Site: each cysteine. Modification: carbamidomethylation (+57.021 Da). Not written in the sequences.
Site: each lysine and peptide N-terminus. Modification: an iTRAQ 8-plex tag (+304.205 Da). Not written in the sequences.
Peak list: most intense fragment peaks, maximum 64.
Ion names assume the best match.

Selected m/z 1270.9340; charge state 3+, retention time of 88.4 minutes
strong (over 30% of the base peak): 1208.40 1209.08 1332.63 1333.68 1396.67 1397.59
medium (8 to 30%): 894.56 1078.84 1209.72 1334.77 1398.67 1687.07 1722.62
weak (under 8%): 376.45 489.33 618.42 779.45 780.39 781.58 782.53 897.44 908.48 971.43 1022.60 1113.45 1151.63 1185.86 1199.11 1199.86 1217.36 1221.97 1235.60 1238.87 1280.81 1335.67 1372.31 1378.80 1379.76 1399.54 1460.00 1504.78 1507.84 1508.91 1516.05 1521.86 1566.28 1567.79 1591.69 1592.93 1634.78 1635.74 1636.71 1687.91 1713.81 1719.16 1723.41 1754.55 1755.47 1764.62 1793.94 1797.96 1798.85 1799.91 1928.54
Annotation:
y11+	1396.67
y20++	1217.36
y25++	1516.05
b1+	376.45
b2+	489.33
b3+	618.42
b4+	781.58
b5+	894.56
b6+	1022.60
b9+	1378.80
b10+	1507.84
b11+	1636.71
b15++	1078.84
b18++	1208.40
y11+ iso1	1397.59
b10+ iso1	1508.91
Peptide: ALEYLQQEVEERFSESGDPSCLIM[+15.9949]QSW[+31.9898]AR
Confidence: 60%
Other contenders: ALEYLQQEVEERFSESGDP[+15.9949]SCLIMQSW[+31.9898]AR, 15%; other, 25%
The site of the modification is ambiguous.
Precursor neutral mass: 3809.780 Da

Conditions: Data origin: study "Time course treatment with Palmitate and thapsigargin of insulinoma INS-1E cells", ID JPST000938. The origin of the sample is Rattus rattus. Sample conditions: material: INS-1E insulinoma cells; strain: INS-1E. Protein cleavage by trypsin. Spectra from LTQ Orbitrap Velos, fragmentation method CID. Fragments were measured at unit resolution, so match them within 0.5 m/z.